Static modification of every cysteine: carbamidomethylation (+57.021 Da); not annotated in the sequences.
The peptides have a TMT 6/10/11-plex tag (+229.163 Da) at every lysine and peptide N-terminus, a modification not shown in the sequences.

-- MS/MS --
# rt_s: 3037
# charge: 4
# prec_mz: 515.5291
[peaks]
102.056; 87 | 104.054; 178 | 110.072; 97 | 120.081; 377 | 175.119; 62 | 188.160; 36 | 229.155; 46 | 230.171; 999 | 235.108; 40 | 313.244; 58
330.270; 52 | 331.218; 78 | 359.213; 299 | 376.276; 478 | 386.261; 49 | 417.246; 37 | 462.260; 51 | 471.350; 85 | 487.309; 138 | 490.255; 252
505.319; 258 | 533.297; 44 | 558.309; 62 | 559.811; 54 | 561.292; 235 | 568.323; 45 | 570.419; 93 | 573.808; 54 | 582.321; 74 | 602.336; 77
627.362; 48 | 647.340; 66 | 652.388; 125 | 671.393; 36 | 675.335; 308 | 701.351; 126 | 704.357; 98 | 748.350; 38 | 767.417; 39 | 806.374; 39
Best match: EMANMKEDFEK
Probability correct: 99%
Close rivals: none in contention
Modifications: only the fixed ones
Elemental formula: C81[13C]12H150N17[15N]3O27S2
Theoretical neutral mass: 2058.0734 Da
Precursor error: +6.7 ppm
Explained intensity: 81%
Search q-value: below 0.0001
From protein: Myosin-4 (Myh4, Q5SX39)
Protein positions: 852-862
Species: Mus musculus
Precursor neutral mass: 2058.087 Da
Stretches of unproven order: none
What each peak is: 102.056 -> immonium E; 104.054 -> immonium M; 120.081 -> immonium F; 230.171 -> intact tag; 331.218 -> a1+; 359.213 -> b1+; 376.276 -> y1+; 462.260 -> y7+++; 487.309 -> y2-H2O+; 490.255 -> b2+; 505.319 -> y2+; 533.297 -> a3+; 561.292 -> b3+; 573.808 -> b6-NH3++; 582.321 -> b6++; 602.336 -> KED internal; 627.362 -> y6++; 647.340 -> a4+; 652.388 -> y3+; 675.335 -> b4+; 704.357 -> b8++; 767.417 -> y4+; 806.374 -> b5+

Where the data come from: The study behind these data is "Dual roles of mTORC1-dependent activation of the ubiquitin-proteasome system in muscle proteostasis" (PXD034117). Sample species: Mus musculus. The sample: material: skeletal muscle. The proteins had been digested by trypsin. The mass spectrometer used for acquisition was Q Exactive HF.